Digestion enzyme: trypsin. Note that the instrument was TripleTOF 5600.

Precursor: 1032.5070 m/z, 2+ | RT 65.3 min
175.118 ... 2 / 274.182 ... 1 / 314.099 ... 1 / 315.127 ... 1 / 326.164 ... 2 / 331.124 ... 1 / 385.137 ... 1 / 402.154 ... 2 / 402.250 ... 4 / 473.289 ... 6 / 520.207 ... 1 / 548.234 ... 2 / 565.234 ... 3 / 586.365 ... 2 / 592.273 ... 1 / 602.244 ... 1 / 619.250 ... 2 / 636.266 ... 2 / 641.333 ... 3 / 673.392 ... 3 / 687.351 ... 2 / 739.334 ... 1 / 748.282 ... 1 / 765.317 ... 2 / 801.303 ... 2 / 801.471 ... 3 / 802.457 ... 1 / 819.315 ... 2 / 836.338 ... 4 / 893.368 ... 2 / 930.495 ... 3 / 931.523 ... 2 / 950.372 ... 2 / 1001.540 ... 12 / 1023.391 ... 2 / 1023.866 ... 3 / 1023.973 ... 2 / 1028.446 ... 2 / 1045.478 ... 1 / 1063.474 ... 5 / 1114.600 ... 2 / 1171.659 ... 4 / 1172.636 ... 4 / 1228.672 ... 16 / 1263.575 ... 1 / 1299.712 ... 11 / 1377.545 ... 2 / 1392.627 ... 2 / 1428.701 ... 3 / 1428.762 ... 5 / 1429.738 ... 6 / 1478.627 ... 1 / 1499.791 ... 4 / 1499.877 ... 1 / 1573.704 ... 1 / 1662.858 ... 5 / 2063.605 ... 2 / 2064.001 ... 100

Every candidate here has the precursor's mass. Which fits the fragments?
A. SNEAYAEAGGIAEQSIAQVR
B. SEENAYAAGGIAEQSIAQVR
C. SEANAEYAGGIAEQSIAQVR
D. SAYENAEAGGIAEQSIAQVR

A
Per candidate, the matched b and y ions number 25 for A, 19 for B, 21 for C and 23 for D.

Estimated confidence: very high, 99%
Annotation: y1 175.118, y2 274.182, b3-NH3 314.099, b3 331.124, b4-NH3 385.137, y3 402.250, y4 473.289, b5 565.234, y5 586.365, b6 636.266, y6 673.392, b7-NH3 748.282, b7 765.317, y7 801.471, b8-NH3 819.315, b8 836.338, b9 893.368, y8 930.495, b10 950.372, y9 1001.540, prec-NH3++ 1023.973, b11-H2O 1045.478, b11 1063.474, y10 1114.600, y11 1171.659, y12 1228.672, y13 1299.712, y14 1428.762, b15 1478.627, y15 1499.791, b16-H2O 1573.704, y16 1662.858, prec 2064.001